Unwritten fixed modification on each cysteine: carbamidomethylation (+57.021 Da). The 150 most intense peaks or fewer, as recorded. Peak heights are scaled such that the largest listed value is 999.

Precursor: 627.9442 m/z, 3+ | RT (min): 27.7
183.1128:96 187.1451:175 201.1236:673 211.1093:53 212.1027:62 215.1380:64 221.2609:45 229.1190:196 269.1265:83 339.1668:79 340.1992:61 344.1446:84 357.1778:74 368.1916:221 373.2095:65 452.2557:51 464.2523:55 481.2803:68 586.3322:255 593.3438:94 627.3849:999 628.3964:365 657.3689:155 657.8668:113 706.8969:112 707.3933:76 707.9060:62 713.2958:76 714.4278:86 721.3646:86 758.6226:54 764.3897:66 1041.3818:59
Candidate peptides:
  DLDICNWDEPHNPEK (prob. 0.90)
Mods: only the fixed ones; Formula: C80H116N22O29S; Theoretical neutral mass: 1880.7999 Da; Precursor mass error: +5.8 ppm; Share of listed intensity explained: 25%; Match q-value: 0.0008; Measured neutral mass: 1880.811 Da; Residues whose order the peaks leave open: D1-L2, C5-E9, P10-N12, P13-K15
Interpreted peaks:
- a2, 201.1236
- b2-H2O, 211.1093
- b2, 229.1190
- b3, 344.1446
- y3, 373.2095
- y11++, 713.2958
- y6, 721.3646

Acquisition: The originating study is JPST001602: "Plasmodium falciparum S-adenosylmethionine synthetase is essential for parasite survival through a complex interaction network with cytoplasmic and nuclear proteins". Recorded for this sample: organism: Plasmodium falciparum; strain: NF54; extract: streptavidin pull-down of biotinylated proteins; method: nanoLC-MS/MS Orbitrap Exploris 480 DDA positive mode. Proteins were digested with trypsin. Fragmentation technique: HCD.